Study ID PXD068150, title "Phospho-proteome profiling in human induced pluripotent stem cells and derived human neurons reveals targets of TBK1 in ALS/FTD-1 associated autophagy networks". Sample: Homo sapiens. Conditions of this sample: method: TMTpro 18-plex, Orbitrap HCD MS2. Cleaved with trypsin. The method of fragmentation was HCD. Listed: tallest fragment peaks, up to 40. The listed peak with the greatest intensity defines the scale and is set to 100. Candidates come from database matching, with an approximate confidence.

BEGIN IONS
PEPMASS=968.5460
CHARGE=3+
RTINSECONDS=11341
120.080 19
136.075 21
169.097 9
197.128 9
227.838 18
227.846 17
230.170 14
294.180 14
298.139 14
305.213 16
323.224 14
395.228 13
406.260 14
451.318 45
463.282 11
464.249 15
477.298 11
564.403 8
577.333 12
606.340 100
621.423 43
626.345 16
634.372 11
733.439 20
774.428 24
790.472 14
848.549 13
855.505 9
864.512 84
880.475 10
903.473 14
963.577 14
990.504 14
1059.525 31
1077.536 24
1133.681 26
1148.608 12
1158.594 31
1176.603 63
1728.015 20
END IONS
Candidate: [+304.2071]-TAEPAESSVPPVTSIGIDNLGLK[+304.2071]
Posterior probability: 0.99
Mods: a TMTpro tag on the N-terminus and a TMTpro tag on K23 | Elemental formula: C116[13C]14H217N27[15N]4O42 | Calculated monoisotopic mass: 2902.6148 Da | Mass error: +0.5 ppm | Matched intensity: 76% | Backbone bonds with an ion: 14 of 22 | Taxon: Homo sapiens | Precursor neutral mass: 2902.616 Da | Order taken from the database: P4-A5, P10-I15, G16-I17, N19-L20
Peak annotations:
451.318,y1
564.403,y2
621.423,y3
848.549,y5
963.577,y6
1133.681,y8
1728.015,y14
864.512,y14^2+
406.260,b1
477.298,b2
606.340,b3
774.428,b5
903.473,b6
990.504,b7
1077.536,b8
1176.603,b9
855.505,y14-H2O^2+
1059.525,b8-H2O
1158.594,b9-H2O
1148.608,a9
169.097,PA internal
197.128,VP internal
294.180,VPP internal
298.139,AEP internal
395.228,PPVT internal
305.213,intact tag